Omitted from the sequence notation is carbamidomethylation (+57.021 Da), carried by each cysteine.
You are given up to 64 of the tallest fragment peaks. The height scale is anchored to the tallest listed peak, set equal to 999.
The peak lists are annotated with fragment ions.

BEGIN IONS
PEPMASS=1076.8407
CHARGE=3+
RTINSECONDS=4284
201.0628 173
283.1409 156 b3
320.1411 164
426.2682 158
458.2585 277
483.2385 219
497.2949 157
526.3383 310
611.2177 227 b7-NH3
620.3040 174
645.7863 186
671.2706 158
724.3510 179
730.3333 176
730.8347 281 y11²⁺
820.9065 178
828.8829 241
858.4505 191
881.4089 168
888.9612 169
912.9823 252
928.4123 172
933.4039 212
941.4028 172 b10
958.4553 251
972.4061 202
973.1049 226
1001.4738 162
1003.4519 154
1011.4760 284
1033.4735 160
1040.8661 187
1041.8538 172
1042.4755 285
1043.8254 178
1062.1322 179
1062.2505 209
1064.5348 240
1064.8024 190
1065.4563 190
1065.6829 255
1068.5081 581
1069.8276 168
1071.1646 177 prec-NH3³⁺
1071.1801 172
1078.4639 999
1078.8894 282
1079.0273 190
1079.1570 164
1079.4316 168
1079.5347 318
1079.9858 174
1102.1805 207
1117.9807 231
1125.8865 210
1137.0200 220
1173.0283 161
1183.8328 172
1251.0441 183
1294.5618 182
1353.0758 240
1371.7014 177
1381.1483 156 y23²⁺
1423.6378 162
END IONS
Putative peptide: GPQAGGCVVDSEVLTQGIPYQDYFYTAHR 0.60
Observed mass: 3227.500 Da

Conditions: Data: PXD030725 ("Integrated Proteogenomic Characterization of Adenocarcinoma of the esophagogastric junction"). Organism: Homo sapiens. Experimental condition: material: esophagogastric junction tissue. The protein sample was treated with trypsin for digestion. The spectra were recorded on autoflex.